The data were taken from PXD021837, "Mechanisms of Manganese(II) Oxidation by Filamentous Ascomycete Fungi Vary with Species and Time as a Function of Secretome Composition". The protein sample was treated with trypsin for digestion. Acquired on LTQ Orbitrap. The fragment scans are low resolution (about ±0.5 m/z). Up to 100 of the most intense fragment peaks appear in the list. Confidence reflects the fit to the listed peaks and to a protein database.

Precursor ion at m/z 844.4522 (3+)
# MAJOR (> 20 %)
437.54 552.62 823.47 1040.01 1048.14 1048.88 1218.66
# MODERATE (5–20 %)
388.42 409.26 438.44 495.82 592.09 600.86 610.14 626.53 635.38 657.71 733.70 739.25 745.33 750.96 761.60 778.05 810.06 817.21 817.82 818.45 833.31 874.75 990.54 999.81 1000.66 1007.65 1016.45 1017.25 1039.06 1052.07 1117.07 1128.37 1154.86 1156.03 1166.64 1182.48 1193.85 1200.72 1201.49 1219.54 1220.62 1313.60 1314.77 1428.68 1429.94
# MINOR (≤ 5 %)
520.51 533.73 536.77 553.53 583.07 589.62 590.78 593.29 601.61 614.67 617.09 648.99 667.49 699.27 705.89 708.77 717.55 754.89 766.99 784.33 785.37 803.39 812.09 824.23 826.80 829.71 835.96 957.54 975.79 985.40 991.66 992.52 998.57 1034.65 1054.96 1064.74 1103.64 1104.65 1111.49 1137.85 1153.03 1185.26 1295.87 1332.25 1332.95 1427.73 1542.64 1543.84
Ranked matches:
1. SIVHPSYNSNTLN(deam)NDIM(ox)LIKLK - possible
2. SIVHPSYNSNTLNN(deam)DIM(ox)LIKLK - unlikely
Marked peaks, assuming the first:
388.42  y3
761.60  y6
1103.64  y9
552.62  y9^2
1218.66  y10
610.14  y10^2
817.82  y14^2
999.81  y17^2
1048.14  y18^2
778.05  y20^3
784.33  b7
985.40  b9
1313.60  b12
1428.68  b13
1542.64  b14
1016.45  b18^2
1314.77  y11-NH3
592.09  b11-H2O^2
1219.54  y10+i
1543.84  b14+i